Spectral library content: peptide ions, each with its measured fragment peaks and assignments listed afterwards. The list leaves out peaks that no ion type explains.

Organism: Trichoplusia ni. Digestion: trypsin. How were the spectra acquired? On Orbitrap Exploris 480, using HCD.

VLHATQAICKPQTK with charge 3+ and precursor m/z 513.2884
(129.103, 80) y1-H2O
(130.087, 29) y1-NH3
(147.114, 27) y1
(185.130, 25) int(AI)
(185.167, 50) a2
(209.105, 57) int(HA)
(226.120, 26) int(PQ)
(232.113, 17) int(CK)
(248.163, 17) y2
(251.153, 20) int(LH)
(327.168, 20) int(PQT)
(350.221, 26) b3
(372.191, 19) int(ATQA)
(442.573, 77) y12+++
(473.278, 100) y4
(499.783, 21) y9-H2O++
(500.276, 17) y9-NH3++
(594.828, 38) y11++
(632.353, 23) b6-H2O
(663.361, 53) y12++
(704.382, 91) y6
(721.404, 38) b7
(817.465, 39) y7
(888.503, 25) y8
How sure: secure

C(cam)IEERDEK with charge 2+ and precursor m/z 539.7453
(129.104, 11) y1-H2O
(130.087, 10) y1-NH3
(133.044, 15) a1
(147.114, 12) y1
(246.129, 100) a2
(258.147, 22) y2-H2O
(274.124, 7) b2
(276.158, 10) y2
(530.226, 6) int(EERD)
(531.237, 11) prec-NH3++
(547.288, 4) y4
(658.321, 5) y5-H2O
(676.332, 15) y5
(786.317, 5) b6-NH3
(787.366, 15) y6-H2O
(803.343, 29) b6
(805.374, 66) y6
(904.390, 4) a7
(918.460, 8) y7
(932.391, 7) b7
How sure: secure

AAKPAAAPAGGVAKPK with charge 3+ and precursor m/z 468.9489
(129.103, 90) y1-H2O
(141.103, 24) int(PA-CO)
(169.098, 26) int(PA)
(200.141, 26) int(AK)
(214.120, 10) int(AAA)
(226.120, 6) int(PAG)
(226.156, 7) y2-H2O
(240.136, 25) int(PAA)
(244.167, 30) y2
(283.142, 5) int(PAGG)
(285.158, 17) int(AGGV)
(311.173, 32) int(PAAA)
(339.702, 12) b8++
(368.233, 7) b4
(372.263, 9) y3
(382.211, 12) int(PAGGV)
(412.755, 50) y9++
(439.269, 26) b5
(443.300, 18) y4
(453.249, 9) int(PAGGVA)
(510.307, 31) b6
(542.369, 5) y5
(563.334, 6) b7-H2O
(567.840, 6) y13++
(581.345, 100) b7
(599.393, 11) y6
(656.414, 54) y7
(727.452, 42) y8
(824.505, 27) y9
(863.480, 5) b11
How sure: secure